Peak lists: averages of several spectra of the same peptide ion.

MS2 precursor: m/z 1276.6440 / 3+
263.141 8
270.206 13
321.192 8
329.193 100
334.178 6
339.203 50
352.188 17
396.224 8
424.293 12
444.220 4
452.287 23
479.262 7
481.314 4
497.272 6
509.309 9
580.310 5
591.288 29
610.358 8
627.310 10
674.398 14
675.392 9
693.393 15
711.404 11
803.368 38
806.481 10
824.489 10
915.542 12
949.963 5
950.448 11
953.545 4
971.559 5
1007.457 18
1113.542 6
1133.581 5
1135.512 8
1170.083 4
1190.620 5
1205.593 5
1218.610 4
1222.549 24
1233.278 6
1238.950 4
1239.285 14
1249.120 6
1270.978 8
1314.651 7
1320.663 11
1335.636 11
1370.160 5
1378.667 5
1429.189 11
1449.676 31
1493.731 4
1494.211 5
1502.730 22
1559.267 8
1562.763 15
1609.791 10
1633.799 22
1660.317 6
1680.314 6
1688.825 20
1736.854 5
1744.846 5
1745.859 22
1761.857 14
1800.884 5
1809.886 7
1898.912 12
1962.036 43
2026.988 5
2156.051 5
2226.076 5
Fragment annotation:
329.193: y3
444.220: y4
591.288: y5
803.368: y7
1007.457: y9
1135.512: y10
1222.549: y11
1335.636: y12
1449.676: y13
1562.763: y14
1633.799: y15
1761.857: y16
1898.912: y17
949.963: y17(2+)
2026.988: y18
2226.076: y20
1113.542: y20(2+)
1170.083: y21(2+)
1205.593: y22(2+)
1249.120: y23(2+)
1378.667: y25(2+)
1429.189: y26(2+)
1502.730: y27(2+)
1559.267: y28(2+)
1609.791: y29(2+)
1660.317: y30(2+)
1688.825: y31(2+)
1238.950: y34(3+)
339.203: b3
452.287: b4
509.309: b5
610.358: b6
711.404: b7
824.489: b8
971.559: b9
1133.581: b21(2+)
1744.846: y16-NH3
1370.160: y25-NH3(2+)
1493.731: y27-H2O(2+)
1494.211: y27-NH3(2+)
1680.314: y31-NH3(2+)
1736.854: y32-NH3(2+)
1800.884: y33-NH3(2+)
321.192: b3-H2O
693.393: b7-H2O
806.481: b8-H2O
953.545: b9-H2O
424.293: a4
481.314: a5
1270.978: p-NH3(3+)
396.224: internal PQLG
497.272: internal PQLGT
1239.285: y34(3+) 13C
Best match: LPQLGTTIFTQMSALAQQHQAINLSQGFPDFDGPR
Match confidence: 99%
Modified residues: none | Calculated monoisotopic mass: 3826.9101 Da | Matched intensity: 76% | Cleavages seen: 27 of 34 | Order not fixed by the main ion series: P2-Q3, Q11-M12, A16-Q17, G27-F28, P29-D30, G33-R35

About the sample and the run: Sample organism: Escherichia coli. Precursor fragmentation: HCD.